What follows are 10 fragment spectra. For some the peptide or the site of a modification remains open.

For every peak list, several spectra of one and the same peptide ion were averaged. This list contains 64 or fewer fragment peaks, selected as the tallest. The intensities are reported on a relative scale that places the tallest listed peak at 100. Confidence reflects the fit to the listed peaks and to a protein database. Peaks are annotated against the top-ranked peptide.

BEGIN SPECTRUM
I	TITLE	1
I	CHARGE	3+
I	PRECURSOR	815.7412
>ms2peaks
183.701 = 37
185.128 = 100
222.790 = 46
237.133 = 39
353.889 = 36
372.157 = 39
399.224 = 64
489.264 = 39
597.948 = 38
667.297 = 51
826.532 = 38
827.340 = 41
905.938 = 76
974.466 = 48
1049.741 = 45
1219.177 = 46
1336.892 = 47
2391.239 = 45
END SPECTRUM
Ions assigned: {"y6": 667.297, "y17^2": 905.938, "y18^2": 974.466, "b2": 185.128, "b4": 399.224, "int. AFNR": 489.264}
Matches: {"AIVDVHGGTITAFNRPEGGAC[Carbamidomethyl]FR": "60%", "something unlisted": "40%"}

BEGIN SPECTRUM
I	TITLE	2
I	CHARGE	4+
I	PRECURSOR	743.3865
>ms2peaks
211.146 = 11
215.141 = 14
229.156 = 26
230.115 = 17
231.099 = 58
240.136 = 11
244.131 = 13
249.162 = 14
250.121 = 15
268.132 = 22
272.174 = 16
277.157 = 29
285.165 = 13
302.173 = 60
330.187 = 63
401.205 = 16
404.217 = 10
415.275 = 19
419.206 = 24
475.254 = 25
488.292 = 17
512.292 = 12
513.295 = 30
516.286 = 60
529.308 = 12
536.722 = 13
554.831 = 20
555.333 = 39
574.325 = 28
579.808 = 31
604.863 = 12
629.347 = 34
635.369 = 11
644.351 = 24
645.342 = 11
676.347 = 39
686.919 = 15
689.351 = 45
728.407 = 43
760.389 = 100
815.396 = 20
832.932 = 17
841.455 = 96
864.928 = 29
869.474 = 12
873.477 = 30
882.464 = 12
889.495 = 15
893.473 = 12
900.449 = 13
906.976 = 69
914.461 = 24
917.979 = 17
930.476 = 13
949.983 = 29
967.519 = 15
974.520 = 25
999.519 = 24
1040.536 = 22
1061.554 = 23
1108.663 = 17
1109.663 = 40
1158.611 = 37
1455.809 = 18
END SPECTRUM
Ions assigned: {"y3": 404.217, "y4": 475.254, "y5": 574.325, "y6": 689.351, "y7": 760.389, "y8": 873.477, "y9": 974.520, "y10": 1061.554, "y11": 1158.611, "y11^2": 579.808, "b8": 889.495, "b12^2": 635.369, "b14": 1455.809, "b14^2": 728.407, "b16^2": 841.455, "b17^2": 906.976, "int. STI": 302.173, "int. TIAD": 401.205}
Matches: {"AGIFRSEKPAIVGEPEMPSTIADVAQEK": "99%"}

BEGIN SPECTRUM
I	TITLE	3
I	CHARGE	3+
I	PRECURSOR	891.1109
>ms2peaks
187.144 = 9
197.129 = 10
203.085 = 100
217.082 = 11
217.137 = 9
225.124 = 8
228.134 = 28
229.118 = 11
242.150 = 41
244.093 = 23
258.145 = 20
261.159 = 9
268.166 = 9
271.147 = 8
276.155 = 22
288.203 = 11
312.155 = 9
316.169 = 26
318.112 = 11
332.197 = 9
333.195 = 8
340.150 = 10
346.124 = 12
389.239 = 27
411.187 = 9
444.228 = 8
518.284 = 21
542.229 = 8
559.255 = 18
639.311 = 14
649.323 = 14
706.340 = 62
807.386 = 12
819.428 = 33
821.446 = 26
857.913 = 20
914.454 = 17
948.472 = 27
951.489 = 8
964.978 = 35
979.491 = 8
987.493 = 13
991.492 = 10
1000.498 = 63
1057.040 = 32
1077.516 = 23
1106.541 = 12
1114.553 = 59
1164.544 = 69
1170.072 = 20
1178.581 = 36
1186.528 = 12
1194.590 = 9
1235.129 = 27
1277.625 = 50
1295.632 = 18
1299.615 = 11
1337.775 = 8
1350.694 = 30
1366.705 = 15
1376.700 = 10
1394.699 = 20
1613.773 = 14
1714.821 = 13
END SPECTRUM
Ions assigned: {"y2": 276.155, "y3": 389.239, "y4": 518.284, "y5": 649.323, "y6": 706.340, "y7": 819.428, "y8": 948.472, "y10": 1186.528, "y11": 1299.615, "y15": 1613.773, "y15^2": 807.386, "y16": 1714.821, "y16^2": 857.913, "y17^2": 914.454, "y18^2": 964.978, "y19^2": 1000.498, "y20^2": 1057.040, "y21^2": 1114.553, "y22^2": 1178.581, "y23^2": 1235.129, "b2": 203.085, "b3": 316.169, "b4": 444.228, "b5": 559.255, "y2-H2O": 258.145, "y19-H2O^2": 991.492, "y22-NH3^2": 1170.072, "b5-NH3": 542.229, "int. DI": 229.118, "int. LQ": 242.150, "int. QD": 244.093, "int. GME": 318.112}
Matches: {"AMLQDIATLTGGTVISEEIGMELEK with a sodium ion in place of a proton (+21.982 Da); the site is not settled": "99%"}

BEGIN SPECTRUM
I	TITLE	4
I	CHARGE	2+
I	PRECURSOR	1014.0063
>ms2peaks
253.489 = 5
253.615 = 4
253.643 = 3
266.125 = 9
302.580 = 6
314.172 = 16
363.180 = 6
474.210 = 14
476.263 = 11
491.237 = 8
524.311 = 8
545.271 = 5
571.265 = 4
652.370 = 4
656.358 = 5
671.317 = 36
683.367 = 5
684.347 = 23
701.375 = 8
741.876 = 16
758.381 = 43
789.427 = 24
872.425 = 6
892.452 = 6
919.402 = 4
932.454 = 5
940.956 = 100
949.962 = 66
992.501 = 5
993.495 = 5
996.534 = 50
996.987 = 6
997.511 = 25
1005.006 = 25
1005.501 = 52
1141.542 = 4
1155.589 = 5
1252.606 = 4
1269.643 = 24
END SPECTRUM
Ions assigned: {"y4": 545.271, "y5": 701.375, "y10": 1155.589, "y11": 1269.643, "b7": 758.381, "b8": 872.425, "b14^2": 741.876, "b17^2": 940.956, "y5-H2O": 683.367, "y5-NH3": 684.347, "y11-NH3": 1252.606, "prec-H2O^2": 1005.006, "prec-NH3^2": 1005.501}
Matches: {"ALSTRNDNPQAASRPWDK": "90%"}

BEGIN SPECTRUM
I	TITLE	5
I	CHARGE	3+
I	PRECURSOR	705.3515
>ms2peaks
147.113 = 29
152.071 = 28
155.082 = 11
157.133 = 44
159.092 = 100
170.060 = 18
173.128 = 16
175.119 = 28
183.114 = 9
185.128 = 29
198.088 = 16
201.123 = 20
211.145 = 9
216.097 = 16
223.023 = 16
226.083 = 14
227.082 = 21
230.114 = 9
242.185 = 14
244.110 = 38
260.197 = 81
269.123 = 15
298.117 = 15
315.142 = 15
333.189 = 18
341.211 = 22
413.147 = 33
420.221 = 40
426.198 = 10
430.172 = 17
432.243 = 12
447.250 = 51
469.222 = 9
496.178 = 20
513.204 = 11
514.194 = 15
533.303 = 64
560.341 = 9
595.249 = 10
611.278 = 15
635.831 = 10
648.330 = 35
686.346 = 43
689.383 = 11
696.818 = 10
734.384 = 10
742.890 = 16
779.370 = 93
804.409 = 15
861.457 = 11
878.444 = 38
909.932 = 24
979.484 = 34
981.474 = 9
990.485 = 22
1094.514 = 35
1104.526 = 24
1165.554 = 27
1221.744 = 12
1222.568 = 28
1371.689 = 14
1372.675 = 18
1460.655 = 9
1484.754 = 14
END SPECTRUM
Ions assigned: {"y1": 147.113, "y2": 260.197, "y4": 432.243, "y5": 560.341, "y6": 689.383, "y7": 804.409, "y8": 990.485, "y9": 1104.526, "y12": 1371.689, "y12^2": 686.346, "y13": 1484.754, "y13^2": 742.890, "y2-H2O": 242.185, "y13-NH3^2": 734.384, "b3-H2O": 226.083, "a3": 216.097, "imm. W": 159.092, "y12 isotope": 1372.675}
Matches: {"AN[Deamidated]GAN[Deamidated]TVIGPLNWDEKGDLK": "99%"}

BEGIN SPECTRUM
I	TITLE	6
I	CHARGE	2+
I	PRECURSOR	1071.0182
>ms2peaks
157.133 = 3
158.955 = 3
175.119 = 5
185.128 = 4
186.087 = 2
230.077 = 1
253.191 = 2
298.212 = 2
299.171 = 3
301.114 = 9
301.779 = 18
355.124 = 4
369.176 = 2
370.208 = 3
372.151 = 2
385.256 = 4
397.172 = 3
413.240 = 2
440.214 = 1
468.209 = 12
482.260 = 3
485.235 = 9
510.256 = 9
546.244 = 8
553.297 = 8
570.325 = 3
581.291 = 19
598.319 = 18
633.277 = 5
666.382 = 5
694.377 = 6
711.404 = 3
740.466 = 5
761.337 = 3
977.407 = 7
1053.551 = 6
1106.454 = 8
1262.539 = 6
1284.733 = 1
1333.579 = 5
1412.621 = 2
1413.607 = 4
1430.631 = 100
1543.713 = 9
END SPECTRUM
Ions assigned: {"y1": 175.119, "y4": 546.244, "y5": 633.277, "y6": 761.337, "y8": 977.407, "y9": 1106.454, "y11": 1262.539, "y12": 1333.579, "y13": 1430.631, "y14": 1543.713, "b2": 185.128, "b3": 298.212, "b4": 413.240, "b6": 598.319, "b7": 711.404, "y13-H2O": 1412.621, "y13-NH3": 1413.607, "b5-NH3": 510.256, "b6-NH3": 581.291, "b7-NH3": 694.377, "a2": 157.133, "a6": 570.325, "int. NA": 186.087, "int. DN": 230.077, "int. NAL": 299.171, "int. DNA": 301.114}
Matches: {"ALLDNALPAGVESEQSPNC[Carbamidomethyl]R": "99%"}

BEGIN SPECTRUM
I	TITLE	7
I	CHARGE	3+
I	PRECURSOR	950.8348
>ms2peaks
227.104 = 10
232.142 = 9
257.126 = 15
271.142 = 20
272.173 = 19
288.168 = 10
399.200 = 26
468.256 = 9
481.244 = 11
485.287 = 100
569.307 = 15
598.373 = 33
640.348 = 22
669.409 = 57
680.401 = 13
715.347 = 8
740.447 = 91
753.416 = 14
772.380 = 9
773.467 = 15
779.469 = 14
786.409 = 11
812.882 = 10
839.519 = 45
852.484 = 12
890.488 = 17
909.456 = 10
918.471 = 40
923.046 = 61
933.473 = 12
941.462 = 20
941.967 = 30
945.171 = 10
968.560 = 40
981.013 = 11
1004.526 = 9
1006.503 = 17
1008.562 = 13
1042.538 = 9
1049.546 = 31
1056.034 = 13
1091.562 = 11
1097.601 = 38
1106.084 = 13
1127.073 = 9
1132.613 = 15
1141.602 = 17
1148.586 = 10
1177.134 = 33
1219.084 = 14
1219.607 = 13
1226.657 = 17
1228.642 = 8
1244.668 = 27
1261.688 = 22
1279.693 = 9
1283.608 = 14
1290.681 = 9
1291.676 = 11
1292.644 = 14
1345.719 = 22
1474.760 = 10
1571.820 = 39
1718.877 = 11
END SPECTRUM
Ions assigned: {"y2": 232.142, "y5": 485.287, "y6": 598.373, "y7": 669.409, "y8": 740.447, "y9": 839.519, "y10": 968.560, "y11": 1097.601, "y12": 1244.668, "y13": 1345.719, "y14": 1474.760, "y15": 1571.820, "y15^2": 786.409, "y16": 1718.877, "y19^2": 981.013, "y20^2": 1049.546, "y21^2": 1106.084, "y22^2": 1141.602, "y23^2": 1177.134, "y24^2": 1226.657, "y25^2": 1290.681, "b3": 271.142, "b4": 399.200, "b6": 569.307, "b7": 640.348, "b8": 753.416, "b9": 890.488, "b11": 1004.526, "b12": 1132.613, "b13": 1279.693, "b18^2": 941.967, "b19^2": 1006.503, "b20^2": 1056.034, "b21^2": 1091.562, "b22^2": 1127.073, "y5-NH3": 468.256, "b5-NH3": 481.244, "b13-H2O": 1261.688, "b18-NH3^2": 933.473, "prec-NH3^3": 945.171, "int. PE": 227.104, "int. QQ": 257.126}
Matches: {"AAQQVAALHGGKFPETFEEVAALPGVGR": "99%"}

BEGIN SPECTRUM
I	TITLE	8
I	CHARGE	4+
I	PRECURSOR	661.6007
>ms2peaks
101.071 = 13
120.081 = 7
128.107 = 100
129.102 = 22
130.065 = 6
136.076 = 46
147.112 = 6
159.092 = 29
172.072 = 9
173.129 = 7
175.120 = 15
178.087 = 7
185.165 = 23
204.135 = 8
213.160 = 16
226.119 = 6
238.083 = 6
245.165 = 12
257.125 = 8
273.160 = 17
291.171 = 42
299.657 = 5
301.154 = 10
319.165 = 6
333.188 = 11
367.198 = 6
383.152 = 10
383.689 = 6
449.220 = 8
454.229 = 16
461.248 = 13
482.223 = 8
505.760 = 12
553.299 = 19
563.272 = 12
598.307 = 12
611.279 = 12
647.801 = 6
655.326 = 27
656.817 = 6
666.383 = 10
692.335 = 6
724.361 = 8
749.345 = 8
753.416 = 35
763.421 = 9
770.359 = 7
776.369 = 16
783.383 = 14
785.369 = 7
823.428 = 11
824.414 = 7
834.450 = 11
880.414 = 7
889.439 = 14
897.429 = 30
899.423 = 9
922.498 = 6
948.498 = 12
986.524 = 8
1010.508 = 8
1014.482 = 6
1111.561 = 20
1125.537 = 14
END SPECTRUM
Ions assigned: {"y1": 147.112, "y2": 204.135, "y3": 367.198, "y4": 454.229, "y5": 553.299, "y6": 666.383, "y7": 753.416, "b3": 257.125, "b17^2": 889.439, "y1-H2O": 129.102, "b7-H2O": 776.369, "imm. Q": 101.071, "imm. Y": 136.076}
Matches: {"ANAVKM[Oxidation]YLQGKGVSADQISIVSYGK": "90%"}

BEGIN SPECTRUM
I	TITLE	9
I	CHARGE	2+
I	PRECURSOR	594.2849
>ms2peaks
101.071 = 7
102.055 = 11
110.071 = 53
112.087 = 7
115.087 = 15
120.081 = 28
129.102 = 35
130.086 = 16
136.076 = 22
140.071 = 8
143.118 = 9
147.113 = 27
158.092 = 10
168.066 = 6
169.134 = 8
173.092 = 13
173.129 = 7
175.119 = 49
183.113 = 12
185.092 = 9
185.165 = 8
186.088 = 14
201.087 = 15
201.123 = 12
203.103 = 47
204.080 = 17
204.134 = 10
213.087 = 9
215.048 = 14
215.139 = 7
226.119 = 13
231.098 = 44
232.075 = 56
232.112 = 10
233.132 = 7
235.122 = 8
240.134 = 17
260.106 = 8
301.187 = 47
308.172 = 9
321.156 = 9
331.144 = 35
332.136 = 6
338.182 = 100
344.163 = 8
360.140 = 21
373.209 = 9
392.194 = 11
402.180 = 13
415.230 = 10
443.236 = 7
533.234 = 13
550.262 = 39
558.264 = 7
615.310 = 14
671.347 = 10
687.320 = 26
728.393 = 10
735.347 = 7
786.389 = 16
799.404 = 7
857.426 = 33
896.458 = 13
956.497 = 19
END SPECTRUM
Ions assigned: {"y1": 175.119, "y2": 338.182, "y4": 550.262, "y5": 687.320, "y5^2": 344.163, "y6": 786.389, "y7": 857.426, "y8": 956.497, "b2": 232.075, "b3": 331.144, "b4": 402.180, "y1-NH3": 158.092, "y2-NH3": 321.156, "y4-NH3": 533.234, "a2": 204.080, "int. PD-CO": 185.092, "int. PD": 213.087, "int. C[Carbamidomethyl]V-CO": 232.112, "int. HP": 235.122, "int. C[Carbamidomethyl]V": 260.106, "int. AVH": 308.172, "imm. H": 110.071, "imm. R-NH3": 112.087, "imm. Y": 136.076}
Matches: {"AC[Carbamidomethyl]VAVHPDYR": "99%"}

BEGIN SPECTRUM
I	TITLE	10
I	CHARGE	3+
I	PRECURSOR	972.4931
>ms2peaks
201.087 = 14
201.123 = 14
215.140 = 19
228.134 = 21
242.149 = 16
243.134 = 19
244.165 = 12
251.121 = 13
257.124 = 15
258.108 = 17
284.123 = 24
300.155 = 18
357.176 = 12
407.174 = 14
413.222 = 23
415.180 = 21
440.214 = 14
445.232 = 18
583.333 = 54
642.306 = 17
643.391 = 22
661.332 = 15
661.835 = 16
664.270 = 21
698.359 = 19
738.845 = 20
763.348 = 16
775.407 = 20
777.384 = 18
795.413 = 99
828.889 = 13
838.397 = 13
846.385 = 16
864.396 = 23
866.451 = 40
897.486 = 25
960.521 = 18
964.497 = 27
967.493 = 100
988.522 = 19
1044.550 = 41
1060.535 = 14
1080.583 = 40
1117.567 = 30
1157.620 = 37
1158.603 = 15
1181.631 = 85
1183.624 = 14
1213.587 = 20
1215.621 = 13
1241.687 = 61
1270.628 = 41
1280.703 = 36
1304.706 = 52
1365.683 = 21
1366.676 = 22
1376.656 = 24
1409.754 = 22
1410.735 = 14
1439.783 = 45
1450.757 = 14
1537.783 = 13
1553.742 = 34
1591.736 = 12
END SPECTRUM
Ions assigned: {"y6": 643.391, "y12": 1241.687, "y14": 1439.783, "y22^2": 1215.621, "b3": 300.155, "b4": 415.180, "b13^2": 738.845, "y15-H2O^2": 775.407, "b8-H2O": 838.397, "b15-H2O^2": 828.889}
Matches: {"ALDDAEQLFAHHQPTPVTSVDLLGQGR": "60%", "something unlisted": "40%"}

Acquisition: Biological source: Escherichia coli. Acquired with HCD fragmentation.